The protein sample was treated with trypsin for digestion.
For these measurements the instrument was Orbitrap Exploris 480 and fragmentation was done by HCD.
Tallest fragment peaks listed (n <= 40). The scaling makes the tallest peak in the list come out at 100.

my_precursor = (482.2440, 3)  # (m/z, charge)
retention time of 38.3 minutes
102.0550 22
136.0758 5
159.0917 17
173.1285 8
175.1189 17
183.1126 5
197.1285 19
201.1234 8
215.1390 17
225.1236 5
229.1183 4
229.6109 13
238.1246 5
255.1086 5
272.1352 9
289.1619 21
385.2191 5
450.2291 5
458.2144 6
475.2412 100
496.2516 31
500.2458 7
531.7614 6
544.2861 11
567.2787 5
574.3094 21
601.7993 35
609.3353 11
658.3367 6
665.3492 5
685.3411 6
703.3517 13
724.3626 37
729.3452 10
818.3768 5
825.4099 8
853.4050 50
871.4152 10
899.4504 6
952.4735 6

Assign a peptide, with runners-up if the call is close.
EIDRLDEVWNR 0.99

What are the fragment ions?
y1+ (175.1189) | y2+ (289.1619) | y3+ (475.2412) | y3++ (238.1246) | y4+ (574.3094) | y5+ (703.3517) | y6+ (818.3768) | y8++ (544.2861) | y9++ (601.7993) | y10++ (658.3367) | b7+ (871.4152) | y2-NH3+ (272.1352) | y3-NH3+ (458.2144) | y3-NH3++ (229.6109) | y5-H2O+ (685.3411) | b2-H2O+ (225.1236) | b4-H2O+ (496.2516) | b5-H2O+ (609.3353) | b6-H2O+ (724.3626) | b7-H2O+ (853.4050) | b8-H2O+ (952.4735) | a1+ (102.0550) | a2+ (215.1390) | int(ID-CO) (201.1234) | int(ID) (229.1183) | int(IDR) (385.2191) | int(DRLD) (500.2458) | imm(W) (159.0917)

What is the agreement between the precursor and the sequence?
Computed m/z 482.2442, giving -0.3 ppm error.

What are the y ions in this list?
y1, y2, y3, y4, y5, y6, y8, y9 and y10.

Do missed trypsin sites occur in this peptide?
missed=1; after R4.